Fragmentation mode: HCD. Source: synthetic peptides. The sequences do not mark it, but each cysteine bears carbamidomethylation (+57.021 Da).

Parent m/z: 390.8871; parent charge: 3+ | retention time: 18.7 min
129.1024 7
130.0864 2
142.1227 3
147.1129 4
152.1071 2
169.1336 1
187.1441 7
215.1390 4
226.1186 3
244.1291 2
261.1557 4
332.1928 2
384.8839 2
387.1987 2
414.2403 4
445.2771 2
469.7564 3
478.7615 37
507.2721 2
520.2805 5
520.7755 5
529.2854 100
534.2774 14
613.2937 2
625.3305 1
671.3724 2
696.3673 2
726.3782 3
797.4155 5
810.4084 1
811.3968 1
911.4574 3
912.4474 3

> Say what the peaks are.
y9 2+ (529.29), y8 2+ (478.76), a2 (187.14), y1-H2O (129.10), y9-H2O 2+ (520.28), y9-NH3 2+ (520.78), y7 2+ (414.24), b2 (215.14), y2 (261.16), y1 (147.11), y8-H2O 2+ (469.76), b6 (726.38), y2-NH3 (244.13), y6 (671.37), y3 (332.19), prec-H2O 3+ (384.88), y1-NH3 (130.09), y4 (445.28), TER internal (387.20)

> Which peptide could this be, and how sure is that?
LTERPELANK
How sure: 0.99
Lower-ranked matches: none close

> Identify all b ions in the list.
b2 and b6.

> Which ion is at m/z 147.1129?
The signal at m/z 147.1129 corresponds to y1, namely the last residue (K), charge 1+.

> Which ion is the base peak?
m/z 529.2854 corresponds to y9 2+, i.e. the last 9 residues (TERPELANK), charge 2+.

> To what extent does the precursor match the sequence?
The error is -0.8 ppm relative to the theoretical m/z of 390.8874.